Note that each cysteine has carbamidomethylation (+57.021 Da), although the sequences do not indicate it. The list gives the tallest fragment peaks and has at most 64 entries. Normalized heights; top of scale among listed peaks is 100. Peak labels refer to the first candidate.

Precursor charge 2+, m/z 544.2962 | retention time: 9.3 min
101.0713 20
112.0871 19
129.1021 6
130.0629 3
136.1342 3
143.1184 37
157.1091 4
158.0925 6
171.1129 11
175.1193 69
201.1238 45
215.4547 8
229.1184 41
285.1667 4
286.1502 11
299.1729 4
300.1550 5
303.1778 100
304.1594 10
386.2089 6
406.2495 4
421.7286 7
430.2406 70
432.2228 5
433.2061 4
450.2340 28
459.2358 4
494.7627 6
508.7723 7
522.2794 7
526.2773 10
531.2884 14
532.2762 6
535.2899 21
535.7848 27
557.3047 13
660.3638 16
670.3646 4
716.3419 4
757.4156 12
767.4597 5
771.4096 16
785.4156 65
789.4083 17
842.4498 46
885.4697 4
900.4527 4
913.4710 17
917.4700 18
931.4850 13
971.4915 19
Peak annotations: y2 303.1778 | y7++ 430.2406 | y1 175.1193 | b7 785.4156 | y7-NH3 842.4498 | a2 201.1238 | b2 229.1184 | prec-NH3++ 535.7848 | prec-H2O++ 535.2899 | imm. Q 101.0713 | y8-NH3 971.4915 | imm. R-NH3 112.0871 | b8 913.4710 | y6-NH3 771.4096 | y4 531.2884 | b5 557.3047 | a7 757.4156 | y2-NH3 286.1502 | y7-NH3++ 421.7286 | y6-NH3++ 386.2089 | y1-NH3 158.0925 | y8++ 494.7627 | y3 432.2228 | b3 300.1550 | y1-H2O 157.1091 | y5-NH3 670.3646 | y2-H2O 285.1667
Ranked matches:
#1 VEATRVEQR	99%
Mods: none
Chemical formula: C44H78N16O16
Theoretical neutral mass: 1086.5782 Da
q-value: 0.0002
Source protein: DNA-directed RNA polymerase subunit alpha (rpoA, Q0RRP3)
Organism: Frankia alni
Observed mass: 1086.578 Da
Residues the ladder does not order: T4-R5
Probable co-eluting peptide: AVQEKVEER [z=2] - b2 171.1129 | b3 299.1729 | y2 304.1594 | y3 433.2061 | y4 532.2762 | y5 660.3638 | y6 789.4083 | y7 917.4700

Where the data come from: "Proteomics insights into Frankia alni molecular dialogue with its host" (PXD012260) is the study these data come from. In terms of species, the sample is from Frankia alni ACN14a. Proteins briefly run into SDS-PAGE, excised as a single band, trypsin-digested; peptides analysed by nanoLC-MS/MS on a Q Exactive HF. Conditions of this sample: strain: ACN14a. Peptides were produced with trypsin as the protease.